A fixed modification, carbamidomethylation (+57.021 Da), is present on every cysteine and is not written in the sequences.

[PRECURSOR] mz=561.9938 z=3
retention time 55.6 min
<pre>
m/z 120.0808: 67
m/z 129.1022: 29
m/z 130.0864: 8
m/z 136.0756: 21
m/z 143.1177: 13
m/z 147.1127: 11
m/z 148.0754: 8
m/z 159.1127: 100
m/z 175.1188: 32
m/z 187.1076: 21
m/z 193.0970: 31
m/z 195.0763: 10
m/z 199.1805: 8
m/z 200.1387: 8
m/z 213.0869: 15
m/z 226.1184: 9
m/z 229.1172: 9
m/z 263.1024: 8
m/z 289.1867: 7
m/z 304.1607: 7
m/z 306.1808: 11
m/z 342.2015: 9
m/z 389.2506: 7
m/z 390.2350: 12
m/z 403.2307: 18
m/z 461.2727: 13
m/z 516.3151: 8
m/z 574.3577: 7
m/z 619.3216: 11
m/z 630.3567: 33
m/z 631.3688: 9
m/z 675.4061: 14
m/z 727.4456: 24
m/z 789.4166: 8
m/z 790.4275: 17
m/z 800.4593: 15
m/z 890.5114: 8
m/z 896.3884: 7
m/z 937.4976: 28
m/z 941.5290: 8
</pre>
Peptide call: KVEILTEAGINIVER, 99%
Modified residues: none
Calculated mass: 1682.9567 Da
Precursor mass error: +1.7 ppm
Bonds covered: 7 of 14
Protein: GTP cyclohydrolase-2 (ribA, P0A7I8)
Precursor neutral mass: 1682.960 Da
Order not fixed by the main ion series: K1-A8
Fragment assignments: 630.3567 (y5); 175.1188 (y1); 403.2307 (y3); 800.4593 (y7); 516.3151 (y4); 941.5290 (b9); 304.1607 (y2)
Apparently also in the isolation window: SVFDTLATAAK/2 at m/z 562.30, with 147.1127 (y1); 187.1076 (b2); 289.1867 (y3); 390.2350 (y4); 461.2727 (y5); 574.3577 (y6); 675.4061 (y7); 790.4275 (y8); 937.4976 (y9)

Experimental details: The sample under study is from Escherichia coli. Protein cleavage by trypsin. For these measurements the instrument was Q Exactive and fragmentation was done by HCD.